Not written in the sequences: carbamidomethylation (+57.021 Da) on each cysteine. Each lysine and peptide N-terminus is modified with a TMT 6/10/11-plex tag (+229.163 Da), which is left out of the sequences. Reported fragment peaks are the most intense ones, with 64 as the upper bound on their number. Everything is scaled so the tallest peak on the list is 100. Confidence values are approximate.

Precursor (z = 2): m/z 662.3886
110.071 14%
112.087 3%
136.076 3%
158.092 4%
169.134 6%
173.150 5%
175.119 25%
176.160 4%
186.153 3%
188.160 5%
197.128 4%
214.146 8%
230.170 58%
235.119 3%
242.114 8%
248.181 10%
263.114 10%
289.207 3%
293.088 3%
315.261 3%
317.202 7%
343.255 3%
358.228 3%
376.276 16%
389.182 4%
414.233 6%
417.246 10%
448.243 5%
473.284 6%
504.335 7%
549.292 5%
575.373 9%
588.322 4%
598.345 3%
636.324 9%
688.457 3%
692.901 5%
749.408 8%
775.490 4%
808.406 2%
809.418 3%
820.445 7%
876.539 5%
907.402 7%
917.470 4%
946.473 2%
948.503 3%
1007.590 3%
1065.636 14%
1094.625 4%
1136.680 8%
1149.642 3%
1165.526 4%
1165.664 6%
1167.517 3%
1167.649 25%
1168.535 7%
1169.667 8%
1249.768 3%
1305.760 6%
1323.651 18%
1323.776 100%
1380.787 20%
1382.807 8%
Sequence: SMTSLAQK
Conf.: 0.99
PTMs: only the fixed ones; Calculated monoisotopic mass: 1322.7634 Da; Intensity explained: 43%; Backbone bonds with an ion: 7 of 7; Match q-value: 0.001; Source protein: DmX-like protein 1 (DMXL1, Q9Y485); Position in protein: 1285-1292; Species: Homo sapiens; Neutral mass: 1322.763 Da; Residues whose order the peaks leave open: none
Fragment matches:
- 1323.776: precursor+
- 230.170: whole tag
- 376.276: y1+
- 575.373: y3+
- 636.324: b4+
- 749.408: b5+
- 504.335: y2+
- 317.202: b1+
- 820.445: b6+
- 549.292: b3+
- 876.539: y6+
- 448.243: b2+
- 775.490: y5+
- 289.207: a1+
- 948.503: b7+
- 688.457: y4+

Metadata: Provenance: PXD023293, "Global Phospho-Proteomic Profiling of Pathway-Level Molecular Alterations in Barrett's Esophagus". The analysed material came from Homo sapiens. enzyme=trypsin. These spectra were measured on Q Exactive HF-X. Note that fragments of known charge are reported as if singly charged.